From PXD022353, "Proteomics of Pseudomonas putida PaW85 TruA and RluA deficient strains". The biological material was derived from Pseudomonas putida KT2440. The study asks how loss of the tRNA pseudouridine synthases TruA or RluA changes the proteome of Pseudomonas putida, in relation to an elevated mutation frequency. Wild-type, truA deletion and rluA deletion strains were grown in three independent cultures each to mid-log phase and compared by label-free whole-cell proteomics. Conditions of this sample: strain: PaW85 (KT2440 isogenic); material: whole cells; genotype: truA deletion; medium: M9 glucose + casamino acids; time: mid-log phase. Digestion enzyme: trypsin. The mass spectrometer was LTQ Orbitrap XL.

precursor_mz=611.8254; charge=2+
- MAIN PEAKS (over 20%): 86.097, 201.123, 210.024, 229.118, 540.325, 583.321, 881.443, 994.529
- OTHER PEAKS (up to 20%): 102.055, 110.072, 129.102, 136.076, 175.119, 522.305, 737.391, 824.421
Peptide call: VELGSSQYALR, probability 0.99
Molecular formula: C53H87N15O18 | Error: +0.7 ppm | Matched intensity: 76% | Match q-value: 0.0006 | Organism: Pseudomonas putida | Residues the ladder does not order: V1-E2, S6-Q7, Y8-L10
Identified fragments: 175.119 y1 | 522.305 y4 | 737.391 y6 | 824.421 y7 | 881.443 y8 | 994.529 y9 | 229.118 b2 | 201.123 a2 | 86.097 immonium L/I | 102.055 immonium E | 136.076 immonium Y